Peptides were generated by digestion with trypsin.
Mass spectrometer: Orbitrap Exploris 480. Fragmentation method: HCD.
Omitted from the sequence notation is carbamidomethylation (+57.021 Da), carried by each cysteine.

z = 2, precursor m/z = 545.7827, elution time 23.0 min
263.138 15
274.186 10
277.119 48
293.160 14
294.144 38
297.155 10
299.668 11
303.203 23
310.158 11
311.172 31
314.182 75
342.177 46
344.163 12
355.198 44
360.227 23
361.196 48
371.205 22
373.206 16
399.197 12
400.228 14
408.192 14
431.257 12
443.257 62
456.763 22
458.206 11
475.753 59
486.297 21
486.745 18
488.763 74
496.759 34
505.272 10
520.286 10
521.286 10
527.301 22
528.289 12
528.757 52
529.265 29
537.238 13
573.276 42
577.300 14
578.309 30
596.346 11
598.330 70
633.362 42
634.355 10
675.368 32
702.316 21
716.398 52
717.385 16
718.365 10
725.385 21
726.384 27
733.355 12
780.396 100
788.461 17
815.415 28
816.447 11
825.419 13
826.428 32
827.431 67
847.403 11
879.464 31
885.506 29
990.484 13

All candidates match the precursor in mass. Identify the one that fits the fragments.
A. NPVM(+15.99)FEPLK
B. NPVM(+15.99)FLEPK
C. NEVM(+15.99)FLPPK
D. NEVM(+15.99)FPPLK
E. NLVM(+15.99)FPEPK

Candidate B, NPVM(+15.99)FLEPK.

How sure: 99%
Matched peaks:
b3-H2O 293.160
b3-NH3 294.144
b3 311.172
int(PVM(+15.99)) 344.163
y3-H2O 355.198
y3 373.206
y8-CH4SO++ 456.763
b4 458.206
y4 486.297
y8++ 488.763
int(M(+15.99)FLE) 537.238
y5 633.362
y6-CH4SO 716.398
b6 718.365
y6 780.396
b7 847.403
y7 879.464